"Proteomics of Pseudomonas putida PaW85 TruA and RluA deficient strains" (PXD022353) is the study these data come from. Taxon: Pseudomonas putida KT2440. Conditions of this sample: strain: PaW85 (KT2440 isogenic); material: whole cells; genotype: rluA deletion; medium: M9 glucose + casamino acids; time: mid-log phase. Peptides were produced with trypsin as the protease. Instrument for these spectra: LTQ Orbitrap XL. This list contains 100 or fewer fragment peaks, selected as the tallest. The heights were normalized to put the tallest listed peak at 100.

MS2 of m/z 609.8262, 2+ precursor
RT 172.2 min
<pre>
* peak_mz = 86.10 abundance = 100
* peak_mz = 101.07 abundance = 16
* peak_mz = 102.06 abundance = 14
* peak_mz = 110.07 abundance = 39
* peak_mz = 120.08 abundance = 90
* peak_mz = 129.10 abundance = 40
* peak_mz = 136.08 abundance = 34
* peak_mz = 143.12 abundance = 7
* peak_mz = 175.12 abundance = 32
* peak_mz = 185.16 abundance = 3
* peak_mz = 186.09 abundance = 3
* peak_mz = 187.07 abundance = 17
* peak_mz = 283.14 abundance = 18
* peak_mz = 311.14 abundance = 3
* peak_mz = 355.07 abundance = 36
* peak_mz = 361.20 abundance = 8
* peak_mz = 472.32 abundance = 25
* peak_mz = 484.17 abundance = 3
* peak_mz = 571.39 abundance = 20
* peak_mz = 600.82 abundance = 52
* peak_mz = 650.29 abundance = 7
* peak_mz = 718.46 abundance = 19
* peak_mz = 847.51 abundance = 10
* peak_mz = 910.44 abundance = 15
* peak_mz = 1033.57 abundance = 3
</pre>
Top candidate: QGGEEFVALLR
Match confidence: very strong, 99%
Mods: none; Molecular formula: C54H87N15O17; Precursor mass error: -2.1 ppm; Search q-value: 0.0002; Species: Pseudomonas putida; Observed mass: 1217.638 Da; Stretches of unproven order: Q1-G2, G3-E4, A8-L10
Identified fragments:
imm(L/I) 86.10
a1 101.07
imm(E) 102.06
imm(F) 120.08
y1 175.12
b2 186.09
internal-GE 187.07
y4 472.32
b5-NH3 484.17
y5 571.39
parent-H2O 2+ 600.82
y6 718.46
y7 847.51
y9 1033.57